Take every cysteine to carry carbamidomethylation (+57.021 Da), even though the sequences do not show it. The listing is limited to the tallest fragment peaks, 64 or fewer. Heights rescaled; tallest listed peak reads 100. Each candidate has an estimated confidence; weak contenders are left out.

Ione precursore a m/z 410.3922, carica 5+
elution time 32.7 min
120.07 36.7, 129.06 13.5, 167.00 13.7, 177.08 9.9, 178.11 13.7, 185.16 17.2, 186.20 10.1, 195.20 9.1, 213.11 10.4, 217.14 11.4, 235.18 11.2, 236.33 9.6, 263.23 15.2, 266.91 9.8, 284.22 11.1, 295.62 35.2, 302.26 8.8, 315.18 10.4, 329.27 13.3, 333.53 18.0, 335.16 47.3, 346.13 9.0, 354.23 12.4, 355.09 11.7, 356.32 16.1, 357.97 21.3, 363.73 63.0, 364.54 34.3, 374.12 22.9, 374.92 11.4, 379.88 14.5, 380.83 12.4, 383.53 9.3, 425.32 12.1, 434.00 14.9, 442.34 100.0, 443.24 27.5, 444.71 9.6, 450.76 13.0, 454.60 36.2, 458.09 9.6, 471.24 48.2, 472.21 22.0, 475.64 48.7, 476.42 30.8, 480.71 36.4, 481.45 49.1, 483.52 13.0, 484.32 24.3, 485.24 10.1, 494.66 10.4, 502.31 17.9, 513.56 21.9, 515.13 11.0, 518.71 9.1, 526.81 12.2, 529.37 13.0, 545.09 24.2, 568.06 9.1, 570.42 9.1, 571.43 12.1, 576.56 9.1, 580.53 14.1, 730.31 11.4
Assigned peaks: 335.16 y(2) | 529.37 y(4) | 471.24 y(7) 2+ | 363.73 y(8) 3+ | 570.42 b(5) | 480.71 b(8) 2+ | 120.07 immonium F
Best candidate: LGRNEKFDFGHW[Dioxidation]GHCR
Est. probability: 0.90
Elemental formula: C89H126N30O25S; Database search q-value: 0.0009; Measured neutral mass: 2046.925 Da; Stretches of unproven order: L1-E5, K6-D8, G10-W12, G13-H14, C15-R16

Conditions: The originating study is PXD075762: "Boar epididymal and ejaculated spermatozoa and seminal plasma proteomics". The sample was obtained from Sus scrofa domesticus. SDS protein extraction, SDS-PAGE (4-20%) cut into 20 bands, in-gel digestion, C18 zip-tip cleanup; nanoLC (PepMap C18 50 cm, 90 min gradient) on LTQ Orbitrap Velos, positive DDA top-20 CID. Sample details: strain: Pietrain; material: ejaculated spermatozoa; health: mature fertile; fraction: gel band 19; extract: SDS extraction, SDS-PAGE in-gel tryptic digest. Enzyme: trypsin. How were the spectra acquired? On LTQ Orbitrap Velos, using CID. MS2 resolution: low (0.5 m/z tolerance).